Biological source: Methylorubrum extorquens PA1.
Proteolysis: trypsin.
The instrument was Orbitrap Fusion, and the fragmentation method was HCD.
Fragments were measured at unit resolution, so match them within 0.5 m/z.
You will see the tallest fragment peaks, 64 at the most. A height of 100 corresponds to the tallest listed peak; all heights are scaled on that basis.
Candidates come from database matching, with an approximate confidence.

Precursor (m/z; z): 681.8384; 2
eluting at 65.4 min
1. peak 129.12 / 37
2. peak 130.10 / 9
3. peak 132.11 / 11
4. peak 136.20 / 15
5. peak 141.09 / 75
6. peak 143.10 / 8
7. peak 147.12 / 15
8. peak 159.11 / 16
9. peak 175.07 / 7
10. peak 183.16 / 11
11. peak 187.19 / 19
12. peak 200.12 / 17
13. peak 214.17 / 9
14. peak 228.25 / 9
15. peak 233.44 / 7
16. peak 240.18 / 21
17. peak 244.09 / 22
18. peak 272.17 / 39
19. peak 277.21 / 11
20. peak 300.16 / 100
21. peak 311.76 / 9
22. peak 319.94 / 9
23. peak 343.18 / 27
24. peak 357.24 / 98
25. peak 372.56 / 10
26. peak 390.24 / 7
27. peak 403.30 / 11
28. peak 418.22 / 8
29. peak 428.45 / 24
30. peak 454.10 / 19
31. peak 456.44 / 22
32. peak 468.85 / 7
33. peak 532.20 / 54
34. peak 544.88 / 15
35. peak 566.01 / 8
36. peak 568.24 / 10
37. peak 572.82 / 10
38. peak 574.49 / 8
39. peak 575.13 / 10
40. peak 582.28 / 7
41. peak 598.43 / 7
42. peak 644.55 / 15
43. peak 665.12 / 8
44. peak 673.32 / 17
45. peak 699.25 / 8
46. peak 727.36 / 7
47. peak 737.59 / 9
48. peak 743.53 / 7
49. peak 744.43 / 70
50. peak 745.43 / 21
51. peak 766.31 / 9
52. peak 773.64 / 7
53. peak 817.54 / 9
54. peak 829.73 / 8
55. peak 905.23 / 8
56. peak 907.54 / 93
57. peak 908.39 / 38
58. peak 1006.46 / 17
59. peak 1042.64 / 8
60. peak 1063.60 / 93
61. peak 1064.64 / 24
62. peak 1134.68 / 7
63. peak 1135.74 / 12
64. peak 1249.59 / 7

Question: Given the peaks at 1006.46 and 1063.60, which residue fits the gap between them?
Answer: The step is 57.14; glycine (G) has residue mass 57.02 and matches it.

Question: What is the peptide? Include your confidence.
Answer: LWGVYPDERVE
ID confidence: 99%

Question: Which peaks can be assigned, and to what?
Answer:
Imm-Y: 136.20
Imm-W: 159.11
a2: 272.17
b2: 300.16
b3: 357.24
y3: 403.30
a4: 428.45
b4: 456.44
y4: 532.20
y6-NH3: 727.36
y6: 744.43
y6 isotope: 745.43
y7: 907.54
y7 isotope: 908.39
y8: 1006.46
y9: 1063.60
y9 isotope: 1064.64
y10: 1249.59

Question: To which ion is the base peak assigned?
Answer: What appears at m/z 300.16 is b2, namely the first 2 residues (LW), charge 1+.

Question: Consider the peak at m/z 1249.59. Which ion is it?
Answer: Peak at m/z 1249.59, assigned y10: the last 10 residues (WGVYPDERVE), charge 1+.